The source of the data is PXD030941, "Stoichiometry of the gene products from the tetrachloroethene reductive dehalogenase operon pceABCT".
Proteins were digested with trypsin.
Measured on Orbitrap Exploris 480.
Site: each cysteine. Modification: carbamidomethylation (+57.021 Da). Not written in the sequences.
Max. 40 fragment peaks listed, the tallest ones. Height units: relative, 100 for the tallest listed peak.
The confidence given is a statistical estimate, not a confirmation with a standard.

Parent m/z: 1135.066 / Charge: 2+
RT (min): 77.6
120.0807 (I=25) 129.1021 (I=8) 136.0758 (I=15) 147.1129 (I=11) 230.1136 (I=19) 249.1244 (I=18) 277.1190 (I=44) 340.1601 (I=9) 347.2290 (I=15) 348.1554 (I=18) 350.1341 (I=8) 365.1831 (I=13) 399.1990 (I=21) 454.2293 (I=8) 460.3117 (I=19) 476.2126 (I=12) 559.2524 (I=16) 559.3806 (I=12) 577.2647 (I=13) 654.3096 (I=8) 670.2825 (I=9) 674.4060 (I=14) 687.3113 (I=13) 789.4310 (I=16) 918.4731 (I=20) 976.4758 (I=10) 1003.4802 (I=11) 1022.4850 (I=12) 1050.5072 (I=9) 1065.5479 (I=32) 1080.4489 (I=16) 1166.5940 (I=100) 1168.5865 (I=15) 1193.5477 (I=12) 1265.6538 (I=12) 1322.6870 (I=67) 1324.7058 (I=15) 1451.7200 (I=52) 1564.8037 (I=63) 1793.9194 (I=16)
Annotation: 147.11 (y1+), 347.23 (y3+), 460.31 (y4+), 559.38 (y5+), 674.41 (y6+), 789.43 (y7+), 918.47 (y8+), 1065.55 (y9+), 1166.59 (y10+), 1265.65 (y11+), 1322.69 (y12+), 1451.72 (y13+), 1564.80 (y14+), 1793.92 (y16+), 277.12 (b2+), 348.16 (b3+), 476.21 (b4+), 577.26 (b5+), 129.10 (y1-H2O+), 559.25 (b5-H2O+), 687.31 (b6-H2O+), 249.12 (a2+), 230.11 (int(QT)), 120.08 (immonium F)
Proposed peptide: FEAQTQLEGVTFEDDVLTVK, 99%
Mods: none | Monoisotopic mass: 2268.1162 Da | Matched intensity: 77% | Backbone bonds with an ion: 17 of 19 | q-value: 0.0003 | Order not fixed by the main ion series: F1-E2, T18-V19